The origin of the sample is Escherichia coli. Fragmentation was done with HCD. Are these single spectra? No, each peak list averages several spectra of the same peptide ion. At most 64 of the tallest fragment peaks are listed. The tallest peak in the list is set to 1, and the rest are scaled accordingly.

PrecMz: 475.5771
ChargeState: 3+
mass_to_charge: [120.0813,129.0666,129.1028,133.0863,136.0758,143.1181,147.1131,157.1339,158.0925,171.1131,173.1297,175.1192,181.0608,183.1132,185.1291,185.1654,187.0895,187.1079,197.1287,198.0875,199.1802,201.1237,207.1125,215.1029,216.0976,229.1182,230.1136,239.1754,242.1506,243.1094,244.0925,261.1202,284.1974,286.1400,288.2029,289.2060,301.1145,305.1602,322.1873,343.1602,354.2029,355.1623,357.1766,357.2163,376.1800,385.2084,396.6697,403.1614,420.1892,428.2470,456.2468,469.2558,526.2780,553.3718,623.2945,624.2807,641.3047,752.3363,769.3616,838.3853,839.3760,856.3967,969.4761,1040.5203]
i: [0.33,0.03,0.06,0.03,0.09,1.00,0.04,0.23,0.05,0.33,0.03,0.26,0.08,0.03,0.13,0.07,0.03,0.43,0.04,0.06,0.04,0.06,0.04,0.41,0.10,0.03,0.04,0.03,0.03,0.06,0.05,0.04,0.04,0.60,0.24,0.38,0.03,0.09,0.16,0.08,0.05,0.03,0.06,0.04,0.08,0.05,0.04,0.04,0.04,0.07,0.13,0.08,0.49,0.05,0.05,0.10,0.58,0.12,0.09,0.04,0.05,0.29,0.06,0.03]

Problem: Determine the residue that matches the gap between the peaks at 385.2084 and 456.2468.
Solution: The spacing comes out at 71.0384. That corresponds to alanine (A), residue mass 71.0371.

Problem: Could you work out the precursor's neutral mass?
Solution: The expression (m/z − 1.00728) × 3 evaluates to 1423.709 Da.

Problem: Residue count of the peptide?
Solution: Residue count: 13.

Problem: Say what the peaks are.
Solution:
Imm-F: 120.08
a2: 143.12
internal-AI-CO: 157.13
y1-NH3: 158.09
b2: 171.11
internal-IS-CO: 173.13
y1: 175.12
internal-IS-H2O: 183.11
internal-AI: 185.13
internal-DV-CO: 187.11
internal-SQ-H2O: 198.09
internal-IS: 201.12
internal-DV: 215.10
internal-SQ: 216.10
internal-LD: 229.12
internal-QN(deam): 244.09
internal-VAI: 284.20
b3: 286.14
internal-QN(deam)G: 301.11
y2-NH3: 305.16
y2: 322.19
a4: 357.22
b4: 385.21
y7-NH3^2: 420.19
a5: 428.25
b5: 456.25
y3: 469.26
y4: 526.28
y5-NH3: 624.28
y5: 641.30
y6-NH3: 752.34
y6: 769.36
y7-H2O: 838.39
y7-NH3: 839.38
y7: 856.40
y8: 969.48
y9: 1040.52

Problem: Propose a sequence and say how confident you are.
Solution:
- GLDVAISQN(deam)GFFR [high, 99%]